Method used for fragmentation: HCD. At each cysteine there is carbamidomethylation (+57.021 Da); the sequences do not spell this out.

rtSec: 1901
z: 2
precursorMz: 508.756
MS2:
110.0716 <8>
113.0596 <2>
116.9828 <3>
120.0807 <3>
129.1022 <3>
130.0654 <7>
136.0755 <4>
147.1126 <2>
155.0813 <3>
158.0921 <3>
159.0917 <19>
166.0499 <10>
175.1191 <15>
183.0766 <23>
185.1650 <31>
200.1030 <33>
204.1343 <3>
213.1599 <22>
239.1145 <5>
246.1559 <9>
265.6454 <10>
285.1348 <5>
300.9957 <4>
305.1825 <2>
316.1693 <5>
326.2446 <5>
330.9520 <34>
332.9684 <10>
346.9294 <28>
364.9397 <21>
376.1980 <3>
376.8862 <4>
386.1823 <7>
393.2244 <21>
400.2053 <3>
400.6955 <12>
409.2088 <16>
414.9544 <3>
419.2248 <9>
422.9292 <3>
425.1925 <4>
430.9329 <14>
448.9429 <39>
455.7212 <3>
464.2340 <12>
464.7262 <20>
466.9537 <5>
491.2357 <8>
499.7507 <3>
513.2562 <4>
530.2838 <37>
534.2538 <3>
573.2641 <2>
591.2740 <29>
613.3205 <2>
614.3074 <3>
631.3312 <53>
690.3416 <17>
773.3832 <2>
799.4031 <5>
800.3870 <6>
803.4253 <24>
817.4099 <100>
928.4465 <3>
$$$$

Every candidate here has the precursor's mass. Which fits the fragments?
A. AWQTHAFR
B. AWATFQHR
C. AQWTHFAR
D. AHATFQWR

C, AQWTHFAR.

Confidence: confident
Peak assignments: y(6)+ = 817.4099, y(5)+ = 631.3312, y(4)+ = 530.2838, b(2)+ = 200.1030, b(2)-NH3+ = 183.0766, y(3)+ = 393.2244, y(7)-NH3++ = 464.7262, imm W = 159.0917, y(6)++ = 409.2088, y(1)+ = 175.1191, y(7)-H2O++ = 464.2340, y(6)-NH3++ = 400.6955, y(4)++ = 265.6454, y(2)+ = 246.1559, imm H = 110.0716, b(3)+ = 386.1823, y(6)-NH3+ = 800.3870, y(5)++ = 316.1693, y(6)-H2O+ = 799.4031, internal TH = 239.1145, internal HF = 285.1348, y(4)-NH3+ = 513.2562, internal WTH = 425.1925, y(3)-NH3+ = 376.1980, y(5)-NH3+ = 614.3074, y(6)-H2O++ = 400.2053, imm F = 120.0807, prec-H2O++ = 499.7507, y(7)-NH3+ = 928.4465, y(1)-NH3+ = 158.0921, y(5)-H2O+ = 613.3205